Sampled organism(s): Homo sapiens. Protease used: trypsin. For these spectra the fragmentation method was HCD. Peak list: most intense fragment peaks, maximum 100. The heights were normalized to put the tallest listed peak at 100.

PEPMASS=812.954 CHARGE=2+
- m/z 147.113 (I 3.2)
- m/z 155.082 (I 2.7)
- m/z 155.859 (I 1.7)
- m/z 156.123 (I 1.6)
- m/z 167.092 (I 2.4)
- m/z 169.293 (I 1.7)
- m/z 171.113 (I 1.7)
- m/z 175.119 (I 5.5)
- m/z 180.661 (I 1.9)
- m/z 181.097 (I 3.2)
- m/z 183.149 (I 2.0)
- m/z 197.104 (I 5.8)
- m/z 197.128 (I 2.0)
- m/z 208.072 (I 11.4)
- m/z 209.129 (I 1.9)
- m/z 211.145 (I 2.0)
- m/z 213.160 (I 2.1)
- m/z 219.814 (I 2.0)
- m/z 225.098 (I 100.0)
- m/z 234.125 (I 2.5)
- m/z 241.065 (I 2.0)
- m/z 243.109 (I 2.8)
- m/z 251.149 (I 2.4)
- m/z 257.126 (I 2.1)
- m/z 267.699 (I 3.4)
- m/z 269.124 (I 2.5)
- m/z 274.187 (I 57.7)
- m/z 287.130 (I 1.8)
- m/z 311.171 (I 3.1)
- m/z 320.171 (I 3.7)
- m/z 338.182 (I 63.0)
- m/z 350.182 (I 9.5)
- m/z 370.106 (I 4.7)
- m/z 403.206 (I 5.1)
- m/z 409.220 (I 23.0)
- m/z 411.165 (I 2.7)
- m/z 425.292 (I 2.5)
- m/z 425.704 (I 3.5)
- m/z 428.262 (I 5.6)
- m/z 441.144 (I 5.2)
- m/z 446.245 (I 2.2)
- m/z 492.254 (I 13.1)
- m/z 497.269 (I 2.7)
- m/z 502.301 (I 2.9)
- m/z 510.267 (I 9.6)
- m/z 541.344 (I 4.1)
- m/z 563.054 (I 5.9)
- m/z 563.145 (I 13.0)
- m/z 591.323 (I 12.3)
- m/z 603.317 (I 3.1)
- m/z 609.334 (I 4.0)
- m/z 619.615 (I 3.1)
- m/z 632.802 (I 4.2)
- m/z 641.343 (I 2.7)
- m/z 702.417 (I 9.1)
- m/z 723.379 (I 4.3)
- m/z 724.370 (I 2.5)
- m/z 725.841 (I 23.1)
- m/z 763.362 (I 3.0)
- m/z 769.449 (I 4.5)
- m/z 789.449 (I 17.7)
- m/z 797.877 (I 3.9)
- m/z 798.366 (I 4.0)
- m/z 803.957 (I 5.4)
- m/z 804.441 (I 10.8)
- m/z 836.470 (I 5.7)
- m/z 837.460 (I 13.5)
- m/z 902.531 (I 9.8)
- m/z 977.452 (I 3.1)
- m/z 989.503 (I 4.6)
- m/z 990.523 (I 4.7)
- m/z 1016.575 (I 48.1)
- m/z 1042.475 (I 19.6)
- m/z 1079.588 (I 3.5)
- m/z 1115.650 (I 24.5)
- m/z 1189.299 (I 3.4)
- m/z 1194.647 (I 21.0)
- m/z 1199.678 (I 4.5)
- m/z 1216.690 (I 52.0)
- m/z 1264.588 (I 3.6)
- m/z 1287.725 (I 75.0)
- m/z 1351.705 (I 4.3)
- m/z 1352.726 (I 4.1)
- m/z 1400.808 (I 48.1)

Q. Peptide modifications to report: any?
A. No modifications to list.

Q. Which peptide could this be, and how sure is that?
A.
  SHLATVNLSSLLDVR	very strong, 99%

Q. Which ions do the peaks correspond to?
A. y1 at 175.119 | a2 at 197.104 | b2 at 225.098 | int HL at 251.149 | y2 at 274.187 | b3-H2O at 320.171 | b3 at 338.182 | b4 at 409.220 | b5-H2O at 492.254 | y4 at 502.301 | b5 at 510.267 | b6-H2O at 591.323 | b6 at 609.334 | y6 at 702.417 | b7 at 723.379 | y7 at 789.449 | precursor-H2O 2+ at 803.957 | precursor-NH3 2+ at 804.441 | b8 at 836.470 | y8 at 902.531 | y9 at 1016.575 | y10 at 1115.650 | y11-NH3 at 1199.678 | y11 at 1216.690 | y12 at 1287.725 | y13 at 1400.808